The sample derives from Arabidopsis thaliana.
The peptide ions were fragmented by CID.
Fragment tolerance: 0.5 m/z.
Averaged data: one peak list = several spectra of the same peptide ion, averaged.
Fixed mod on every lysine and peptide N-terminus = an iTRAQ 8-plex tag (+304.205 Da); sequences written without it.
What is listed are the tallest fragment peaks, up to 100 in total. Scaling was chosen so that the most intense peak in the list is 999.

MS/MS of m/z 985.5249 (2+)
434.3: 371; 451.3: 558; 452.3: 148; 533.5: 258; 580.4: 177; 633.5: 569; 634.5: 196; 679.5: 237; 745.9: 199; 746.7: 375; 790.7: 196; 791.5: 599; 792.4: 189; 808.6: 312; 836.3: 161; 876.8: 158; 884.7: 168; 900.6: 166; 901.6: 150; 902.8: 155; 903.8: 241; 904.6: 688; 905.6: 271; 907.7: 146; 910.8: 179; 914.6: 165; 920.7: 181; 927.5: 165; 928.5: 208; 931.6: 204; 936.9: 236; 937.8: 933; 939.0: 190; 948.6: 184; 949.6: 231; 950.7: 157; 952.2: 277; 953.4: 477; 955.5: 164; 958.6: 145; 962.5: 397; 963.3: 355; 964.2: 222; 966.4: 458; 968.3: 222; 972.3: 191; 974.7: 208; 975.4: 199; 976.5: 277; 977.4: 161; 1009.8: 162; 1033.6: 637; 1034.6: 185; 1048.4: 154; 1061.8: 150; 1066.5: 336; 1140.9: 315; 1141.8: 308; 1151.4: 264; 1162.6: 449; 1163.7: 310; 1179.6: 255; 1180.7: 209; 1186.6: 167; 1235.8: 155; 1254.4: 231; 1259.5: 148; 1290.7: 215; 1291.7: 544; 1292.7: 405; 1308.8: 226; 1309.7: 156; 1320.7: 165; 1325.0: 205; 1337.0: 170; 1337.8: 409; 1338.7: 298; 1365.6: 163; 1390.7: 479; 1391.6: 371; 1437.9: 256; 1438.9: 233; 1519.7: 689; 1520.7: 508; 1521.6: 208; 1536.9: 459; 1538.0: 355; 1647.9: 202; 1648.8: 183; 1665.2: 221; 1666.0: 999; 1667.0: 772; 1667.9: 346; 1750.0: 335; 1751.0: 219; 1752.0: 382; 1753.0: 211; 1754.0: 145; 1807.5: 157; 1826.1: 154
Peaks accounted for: b1 434.3 | y1 451.3 | y1 13C 452.3 | b2 533.5 | y2 580.4 | y3 679.5 | b4 791.5 | b4 13C 792.4 | y4 808.6 | b5 904.6 | b5 13C 905.6 | y5 937.8 | precursor-H2O^2 976.5 | b6 1033.6 | b6 13C 1034.6 | y6 1066.5 | b7 1162.6 | b7 13C 1163.7 | y7 1179.6 | y7 13C 1180.7 | b8 1291.7 | b8 13C 1292.7 | y8 1308.8 | y8 13C 1309.7 | b9 1390.7 | b9 13C 1391.6 | y9 1437.9 | y9 13C 1438.9 | b10 1519.7 | b10 13C 1520.7 | y10 1536.9 | y10 13C 1538.0
Candidates:
1) EVEEIEEEVEK (very strong)
Mods: only the fixed ones; Elemental formula: C71[13C]14H140N18[15N]2O32; Monoisotopic mass: 1969.0353 Da; Bond coverage: 10 of 10; Protein match: Violaxanthin de-epoxidase, chloroplastic (VDE1, Q39249); Protein positions: 386-396; Protein's organism: Arabidopsis thaliana; Residues the ladder does not order: none